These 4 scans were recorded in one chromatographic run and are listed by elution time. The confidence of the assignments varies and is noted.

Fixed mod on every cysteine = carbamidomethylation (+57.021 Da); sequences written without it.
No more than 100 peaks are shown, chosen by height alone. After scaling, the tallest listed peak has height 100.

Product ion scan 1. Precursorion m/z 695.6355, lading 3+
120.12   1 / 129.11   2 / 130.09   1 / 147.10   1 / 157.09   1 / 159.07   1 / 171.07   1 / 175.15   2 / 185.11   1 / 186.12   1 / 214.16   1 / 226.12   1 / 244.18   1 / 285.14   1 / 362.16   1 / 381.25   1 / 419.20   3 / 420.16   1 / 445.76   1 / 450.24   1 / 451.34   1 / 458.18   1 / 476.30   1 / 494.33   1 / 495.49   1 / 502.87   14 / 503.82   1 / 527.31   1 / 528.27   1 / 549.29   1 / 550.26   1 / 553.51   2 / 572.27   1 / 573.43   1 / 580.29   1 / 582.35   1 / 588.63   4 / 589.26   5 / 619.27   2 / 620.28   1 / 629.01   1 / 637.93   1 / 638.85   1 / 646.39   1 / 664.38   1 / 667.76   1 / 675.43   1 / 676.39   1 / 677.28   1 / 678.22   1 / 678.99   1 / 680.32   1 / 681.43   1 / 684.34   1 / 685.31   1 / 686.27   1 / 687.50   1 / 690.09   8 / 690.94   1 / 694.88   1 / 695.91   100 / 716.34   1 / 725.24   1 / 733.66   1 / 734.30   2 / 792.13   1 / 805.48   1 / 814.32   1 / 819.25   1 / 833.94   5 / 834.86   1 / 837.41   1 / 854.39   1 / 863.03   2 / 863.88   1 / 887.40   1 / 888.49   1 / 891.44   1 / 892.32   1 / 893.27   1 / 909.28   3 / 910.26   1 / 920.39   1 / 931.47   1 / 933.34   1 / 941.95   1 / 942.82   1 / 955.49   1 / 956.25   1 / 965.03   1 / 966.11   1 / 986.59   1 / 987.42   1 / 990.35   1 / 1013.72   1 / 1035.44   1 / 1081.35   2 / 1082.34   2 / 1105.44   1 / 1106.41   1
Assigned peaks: y_1 +R = 175.15; y_5 = 619.27; y_6 +D = 734.30; y_8++ +NR = 502.87; y_15++ = 833.94; y_17++ +FD = 965.03; b_3 +RFD = 419.20; b_4 +G = 476.30; b_6 +FG = 680.32; b_8 +NN(deam) = 909.28; b_10 +GD = 1081.35; b_16++ = 863.03; y_1-H2O = 157.09; y_6-H2O = 716.34; b_8-NH3 = 892.32; a_1 = 129.11; imm(F) = 120.12; imm(W) = 159.07; b_3 isotope = 420.16; y_5 isotope = 620.28; b_8 isotope = 910.26; b_10 isotope = 1082.34
Candidate: RFDGFGNN(deam)GDNRDSGNWR
Estimated probability: 99%

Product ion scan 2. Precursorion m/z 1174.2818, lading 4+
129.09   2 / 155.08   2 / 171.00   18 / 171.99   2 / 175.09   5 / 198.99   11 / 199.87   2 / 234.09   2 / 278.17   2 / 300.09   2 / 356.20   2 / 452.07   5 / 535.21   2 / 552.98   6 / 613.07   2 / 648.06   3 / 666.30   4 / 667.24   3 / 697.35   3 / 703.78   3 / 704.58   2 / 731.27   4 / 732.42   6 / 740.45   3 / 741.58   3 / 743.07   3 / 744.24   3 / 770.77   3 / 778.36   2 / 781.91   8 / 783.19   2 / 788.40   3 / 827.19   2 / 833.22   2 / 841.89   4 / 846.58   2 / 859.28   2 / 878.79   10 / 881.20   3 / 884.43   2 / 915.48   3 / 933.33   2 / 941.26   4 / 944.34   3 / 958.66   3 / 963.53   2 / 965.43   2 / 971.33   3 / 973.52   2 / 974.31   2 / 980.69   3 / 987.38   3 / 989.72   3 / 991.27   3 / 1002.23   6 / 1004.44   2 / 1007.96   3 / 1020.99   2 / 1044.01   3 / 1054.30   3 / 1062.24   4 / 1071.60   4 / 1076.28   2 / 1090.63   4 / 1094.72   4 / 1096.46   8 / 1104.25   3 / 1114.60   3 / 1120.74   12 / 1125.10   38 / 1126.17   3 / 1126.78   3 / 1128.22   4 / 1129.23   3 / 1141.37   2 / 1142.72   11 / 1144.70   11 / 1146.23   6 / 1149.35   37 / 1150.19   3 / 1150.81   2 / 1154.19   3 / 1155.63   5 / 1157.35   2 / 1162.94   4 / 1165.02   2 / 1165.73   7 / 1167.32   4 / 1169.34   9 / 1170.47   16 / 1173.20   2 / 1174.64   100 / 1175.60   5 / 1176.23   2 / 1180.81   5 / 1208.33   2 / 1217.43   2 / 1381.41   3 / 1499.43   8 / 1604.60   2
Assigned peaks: y_1 +R = 175.09; y_7 = 731.27; y_14++ = 781.91; y_19++ = 1096.46; y_30+++ = 1180.81; y_38+++ = 1499.43; b_2 +TP = 198.99; b_6 = 666.30; b_8 +CD = 941.26; b_10 +VD = 1155.63; b_27+++ = 1090.63; y_9-H2O = 915.48; y_20-H2O++ = 1144.70; b_3-H2O = 278.17; b_5-H2O = 535.21; a_2 = 171.00
Candidate: TPPQELCDVDIKEEENNETFNETFN(deam)HHHLNQSDILGSGER
Estimated probability: 15%
Alternative assignments: TPPQELCDVDIKEEEN(deam)NETFNETFNHHHLNQSDILGSGER [15%]; TPPQELCDVDIKEEENN(deam)ETFNETFNHHHLNQSDILGSGER [15%]; TPPQELCDVDIKEEENNETFNETFNHHHLNQSDILGSGER isolated at M+1 [15%]

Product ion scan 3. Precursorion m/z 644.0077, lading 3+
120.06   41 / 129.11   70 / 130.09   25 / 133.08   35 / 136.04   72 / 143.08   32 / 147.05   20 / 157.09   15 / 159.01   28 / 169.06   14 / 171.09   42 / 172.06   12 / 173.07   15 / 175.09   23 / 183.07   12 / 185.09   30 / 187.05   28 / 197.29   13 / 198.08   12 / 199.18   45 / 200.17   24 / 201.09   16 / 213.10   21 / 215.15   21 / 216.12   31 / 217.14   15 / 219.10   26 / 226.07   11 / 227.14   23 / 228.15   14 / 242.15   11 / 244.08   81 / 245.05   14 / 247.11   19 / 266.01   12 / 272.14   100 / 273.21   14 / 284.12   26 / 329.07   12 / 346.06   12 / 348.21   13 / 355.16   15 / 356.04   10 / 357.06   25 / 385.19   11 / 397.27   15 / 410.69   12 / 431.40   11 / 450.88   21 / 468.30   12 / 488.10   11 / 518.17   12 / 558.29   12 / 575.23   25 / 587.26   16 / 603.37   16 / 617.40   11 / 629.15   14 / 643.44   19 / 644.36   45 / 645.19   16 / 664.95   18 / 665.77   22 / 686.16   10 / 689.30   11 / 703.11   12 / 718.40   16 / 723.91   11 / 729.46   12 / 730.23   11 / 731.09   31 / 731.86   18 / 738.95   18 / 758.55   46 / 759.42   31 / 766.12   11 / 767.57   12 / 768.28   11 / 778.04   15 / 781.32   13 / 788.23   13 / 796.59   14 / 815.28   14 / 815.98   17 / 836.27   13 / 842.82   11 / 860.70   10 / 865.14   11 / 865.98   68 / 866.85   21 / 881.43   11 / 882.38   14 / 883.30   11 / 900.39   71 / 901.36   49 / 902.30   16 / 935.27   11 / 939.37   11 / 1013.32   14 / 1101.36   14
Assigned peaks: y_1 +K = 147.05; y_2 +H = 284.12; y_3 +L = 397.27; y_3++ = 199.18; y_5 +EY = 689.30; y_7 +PN = 900.39; b_2 +N(deam)Q = 244.08; b_3 +I = 357.06; b_5 +VF = 603.37; b_13++ = 767.57; y_1-H2O = 129.11; b_2-H2O = 226.07; b_13-H2O++ = 758.55; a_2 = 216.12; a_3 = 329.07; imm(F) = 120.06; imm(Y) = 136.04; y_7 isotope = 901.36
Candidate: N(deam)QIVFVTNLPNEYLHK
Estimated probability: 85%
Alternative assignments: NQ(deam)IVFVTNLPNEYLHK [15%]
Positional isomers that this scan does not fully resolve.

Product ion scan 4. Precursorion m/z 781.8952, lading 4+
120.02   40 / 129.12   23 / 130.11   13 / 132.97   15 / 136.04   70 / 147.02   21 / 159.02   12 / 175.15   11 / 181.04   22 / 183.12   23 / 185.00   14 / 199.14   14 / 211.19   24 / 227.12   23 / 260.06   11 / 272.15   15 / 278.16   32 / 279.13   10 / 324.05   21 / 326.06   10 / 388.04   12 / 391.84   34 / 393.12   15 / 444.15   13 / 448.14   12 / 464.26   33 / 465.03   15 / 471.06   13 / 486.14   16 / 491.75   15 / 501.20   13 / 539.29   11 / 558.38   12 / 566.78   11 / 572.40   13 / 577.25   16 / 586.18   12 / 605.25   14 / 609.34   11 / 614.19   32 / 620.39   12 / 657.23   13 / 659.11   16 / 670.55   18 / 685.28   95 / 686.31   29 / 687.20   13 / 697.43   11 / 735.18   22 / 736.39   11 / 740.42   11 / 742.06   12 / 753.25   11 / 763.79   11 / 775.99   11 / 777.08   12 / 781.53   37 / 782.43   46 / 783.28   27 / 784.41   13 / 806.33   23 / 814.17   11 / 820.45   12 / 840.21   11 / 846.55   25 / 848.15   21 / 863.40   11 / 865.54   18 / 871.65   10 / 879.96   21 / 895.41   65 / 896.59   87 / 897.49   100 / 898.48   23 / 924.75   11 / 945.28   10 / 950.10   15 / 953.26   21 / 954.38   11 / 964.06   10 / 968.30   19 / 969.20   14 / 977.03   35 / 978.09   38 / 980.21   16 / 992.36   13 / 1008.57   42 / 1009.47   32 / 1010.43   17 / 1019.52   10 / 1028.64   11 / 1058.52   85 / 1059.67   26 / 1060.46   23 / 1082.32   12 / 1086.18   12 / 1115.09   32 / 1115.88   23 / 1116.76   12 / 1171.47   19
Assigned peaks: y_1 +K = 147.02; y_2 +M = 278.16; y_3 +D = 393.12; y_4 +A = 464.26; y_5 +I = 577.25; y_7 +SA = 735.18; y_8 +A = 806.33; y_9 +F = 953.26; y_10 +E = 1082.32; y_17++ = 977.03; y_18++ +Y = 1058.52; y_19++ +I = 1115.09; b_4 = 388.04; b_5 +L = 501.20; b_6 +L = 614.19; b_7 +A = 685.28; b_8++ +P = 391.84; b_9 +I = 895.41; b_10 +I = 1008.57; b_17++ = 978.09; b_19++ +SE = 1086.18; y_2-H2O = 260.06; y_20++ or b_11 = 1171.47; imm(F) = 120.02; imm(Y) = 136.04; b_7 isotope = 686.31; y_9 isotope = 954.38; b_10 isotope = 1009.47
Candidate: KSGDLLAPIIYCPELHFSEFASAIADMK isolated at M+1
Estimated probability: 99%

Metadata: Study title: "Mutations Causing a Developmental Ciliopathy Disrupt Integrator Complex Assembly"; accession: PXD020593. The study's record names Drosophila melanogaster and Homo sapiens. The proteins had been digested by trypsin. The mass spectrometer used for acquisition was Orbitrap Fusion. Fragment tolerance: 0.5 m/z.